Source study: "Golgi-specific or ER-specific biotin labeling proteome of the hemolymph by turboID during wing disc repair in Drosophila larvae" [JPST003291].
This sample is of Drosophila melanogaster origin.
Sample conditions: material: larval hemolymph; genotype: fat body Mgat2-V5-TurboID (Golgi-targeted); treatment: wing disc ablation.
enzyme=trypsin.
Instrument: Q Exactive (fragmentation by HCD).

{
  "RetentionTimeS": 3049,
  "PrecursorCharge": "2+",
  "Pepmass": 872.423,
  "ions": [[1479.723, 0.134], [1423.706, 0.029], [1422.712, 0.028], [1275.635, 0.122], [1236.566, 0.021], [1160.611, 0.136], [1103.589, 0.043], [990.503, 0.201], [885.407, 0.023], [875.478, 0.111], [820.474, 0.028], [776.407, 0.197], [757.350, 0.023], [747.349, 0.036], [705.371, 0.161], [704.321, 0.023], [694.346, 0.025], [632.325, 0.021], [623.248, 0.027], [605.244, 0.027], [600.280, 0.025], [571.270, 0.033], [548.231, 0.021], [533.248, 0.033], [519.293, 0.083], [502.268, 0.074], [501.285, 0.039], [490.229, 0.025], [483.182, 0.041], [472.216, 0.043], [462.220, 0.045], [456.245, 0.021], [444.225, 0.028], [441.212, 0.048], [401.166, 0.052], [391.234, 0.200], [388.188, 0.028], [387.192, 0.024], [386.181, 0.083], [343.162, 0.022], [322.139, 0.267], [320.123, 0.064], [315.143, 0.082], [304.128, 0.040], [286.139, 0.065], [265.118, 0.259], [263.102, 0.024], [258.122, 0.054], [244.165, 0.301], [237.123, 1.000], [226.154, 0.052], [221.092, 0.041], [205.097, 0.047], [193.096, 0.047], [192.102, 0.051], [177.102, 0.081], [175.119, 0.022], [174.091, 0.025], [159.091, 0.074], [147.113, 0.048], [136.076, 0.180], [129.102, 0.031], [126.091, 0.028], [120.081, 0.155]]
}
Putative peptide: TYGFDGLDVAWQFPK (toss-up); TYGFDGLDLGWQFPK (toss-up)
Different peptides fit this precursor.
Peak annotations (best match):
- 120.081: immonium F
- 129.102: y1-H2O
- 136.076: immonium Y
- 147.113: y1
- 159.091: immonium W
- 177.102: internal-GF-CO
- 193.096: internal-YG-CO
- 205.097: internal-GF
- 221.092: internal-YG
- 226.154: y2-H2O
- 237.123: a2
- 244.165: y2
- 258.122: internal-AW
- 263.102: internal-FD
- 265.118: b2
- 286.139: internal-DGL
- 304.128: b3-H2O
- 315.143: internal-WQ
- 320.123: internal-GFD
- 322.139: b3
- 386.181: internal-AWQ
- 391.234: y3
- 401.166: internal-DGLD
- 472.216: internal-DVAW
- 502.268: y4-NH3
- 519.293: y4
- 533.248: internal-AWQF
- 623.248: b6-H2O
- 705.371: y5
- 776.407: y6
- 875.478: y7
- 990.503: y8
- 1103.589: y9
- 1160.611: y10
- 1275.635: y11
- 1422.712: y12
- 1423.706: y12 iso1
- 1479.723: y13